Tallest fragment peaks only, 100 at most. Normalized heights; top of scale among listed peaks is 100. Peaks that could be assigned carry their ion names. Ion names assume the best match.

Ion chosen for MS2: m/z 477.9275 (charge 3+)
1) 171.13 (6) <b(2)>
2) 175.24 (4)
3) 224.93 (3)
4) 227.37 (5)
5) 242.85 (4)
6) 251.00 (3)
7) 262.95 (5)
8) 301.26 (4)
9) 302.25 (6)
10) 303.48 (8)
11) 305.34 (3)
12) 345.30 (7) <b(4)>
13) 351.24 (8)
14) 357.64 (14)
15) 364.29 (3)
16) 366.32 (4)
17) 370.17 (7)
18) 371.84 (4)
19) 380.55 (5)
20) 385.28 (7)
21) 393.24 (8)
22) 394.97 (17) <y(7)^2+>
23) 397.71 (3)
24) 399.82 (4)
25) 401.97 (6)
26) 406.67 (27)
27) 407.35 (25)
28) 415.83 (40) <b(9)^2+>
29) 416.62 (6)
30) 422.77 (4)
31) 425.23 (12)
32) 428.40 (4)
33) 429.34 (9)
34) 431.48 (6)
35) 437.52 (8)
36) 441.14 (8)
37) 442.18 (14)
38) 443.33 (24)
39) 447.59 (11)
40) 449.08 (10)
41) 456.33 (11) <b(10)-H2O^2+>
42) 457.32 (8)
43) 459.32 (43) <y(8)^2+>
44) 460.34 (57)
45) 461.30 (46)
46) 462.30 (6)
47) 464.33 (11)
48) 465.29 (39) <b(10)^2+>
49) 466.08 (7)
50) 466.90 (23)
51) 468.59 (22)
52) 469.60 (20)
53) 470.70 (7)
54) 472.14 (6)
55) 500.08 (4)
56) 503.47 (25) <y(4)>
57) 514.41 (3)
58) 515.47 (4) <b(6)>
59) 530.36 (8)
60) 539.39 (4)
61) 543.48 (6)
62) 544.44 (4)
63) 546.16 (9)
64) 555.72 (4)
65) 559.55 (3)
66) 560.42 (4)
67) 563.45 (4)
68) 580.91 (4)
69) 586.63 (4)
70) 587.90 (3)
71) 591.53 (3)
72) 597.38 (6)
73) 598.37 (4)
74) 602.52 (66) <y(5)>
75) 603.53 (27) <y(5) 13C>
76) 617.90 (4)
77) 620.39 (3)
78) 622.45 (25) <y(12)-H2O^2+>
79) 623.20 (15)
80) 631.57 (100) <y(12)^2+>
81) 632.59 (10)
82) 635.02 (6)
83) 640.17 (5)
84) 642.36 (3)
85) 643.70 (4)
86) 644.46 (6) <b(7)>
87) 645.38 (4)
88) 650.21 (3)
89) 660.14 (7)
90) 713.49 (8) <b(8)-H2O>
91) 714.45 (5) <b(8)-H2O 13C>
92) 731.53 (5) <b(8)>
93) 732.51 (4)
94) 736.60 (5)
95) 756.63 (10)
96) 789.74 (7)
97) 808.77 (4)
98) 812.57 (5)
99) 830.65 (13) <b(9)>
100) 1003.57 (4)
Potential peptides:
- GISSAVESVVENLK 0.99
Elemental formula: C61H106N16O23
Monoisotopic mass: 1430.7617 Da
Precursor mass error: -0.7 ppm
Measured neutral mass: 1430.761 Da

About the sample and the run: The material is from Selaginella moellendorffii. Recorded for this sample: run type: fraction series; material: green tissue; extract: native protein extract, size exclusion chromatography; fraction: SEC fraction 12. The digest was prepared with trypsin. Mass spectrometer: Orbitrap Fusion Lumos. Fragment masses are of low resolution, good to about 0.5 m/z.